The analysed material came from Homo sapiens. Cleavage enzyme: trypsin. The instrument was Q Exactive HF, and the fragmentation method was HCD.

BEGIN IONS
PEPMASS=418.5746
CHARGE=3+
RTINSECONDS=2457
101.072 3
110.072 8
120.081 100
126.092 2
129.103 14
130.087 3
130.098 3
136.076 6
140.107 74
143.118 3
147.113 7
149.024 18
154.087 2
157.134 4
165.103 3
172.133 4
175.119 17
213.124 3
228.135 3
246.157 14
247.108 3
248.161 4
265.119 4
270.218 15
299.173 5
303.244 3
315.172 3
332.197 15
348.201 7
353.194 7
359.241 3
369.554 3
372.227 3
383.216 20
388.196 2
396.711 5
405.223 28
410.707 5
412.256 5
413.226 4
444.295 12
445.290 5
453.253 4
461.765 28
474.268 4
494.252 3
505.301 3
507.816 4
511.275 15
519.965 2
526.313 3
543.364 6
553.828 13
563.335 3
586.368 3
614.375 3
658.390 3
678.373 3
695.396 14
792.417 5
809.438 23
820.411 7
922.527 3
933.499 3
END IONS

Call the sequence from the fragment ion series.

The precursor appears at m/z 418.5746 with charge 3+; its neutral mass is 1252.702 Da.

Beginning at water plus a proton (19.018), read the y ions from the C-terminus:
y1 175.119: +156.101 = R
y2 246.157: +71.038 = A
y3 383.216: +137.059 = H
y4 511.275: +128.059 = Q
y(n) 695.396: +184.121 = a gap that may be A + L/I (this step gives no order)
y(n) 809.438: +114.042 = N
y(n) 922.527: +113.089 = L/I
Remaining mass between the last y ion and MH+: 331.18 = a gap, not read here

Combined: (331.18 Da)LN(184.121 Da)QHAR. These steps give only the mass of each gap. Any L could be I.

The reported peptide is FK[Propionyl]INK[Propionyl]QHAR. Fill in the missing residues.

FK[Propionyl] weighs 331.190, for the gap of 331.18.
K[Propionyl] weighs 184.121, for the gap of 184.121.
Peptide mass: 1252.704 Da (calculated).

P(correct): 90%
Interpreted peaks: 175.119: y_1, 246.157: y_2, 383.216: y_3, 511.275: y_4, 695.396: y_5, 348.201: y_5^2, 809.438: y_6, 405.223: y_6^2, 922.527: y_7, 461.765: y_7^2, 553.828: y_8^2, 369.554: y_8^3, 332.197: b_2, 372.227: b_5^2, 494.252: y_4-NH3, 678.373: y_5-NH3, 792.417: y_6-NH3, 396.711: y_6-NH3^2, 453.253: y_7-NH3^2, 315.172: b_2-NH3, 228.135: IN internal, 299.173: NK[Propionyl] internal, 412.256: K[Propionyl]IN internal, 101.072: Imm-Q, 110.072: Imm-H, 120.081: Imm-F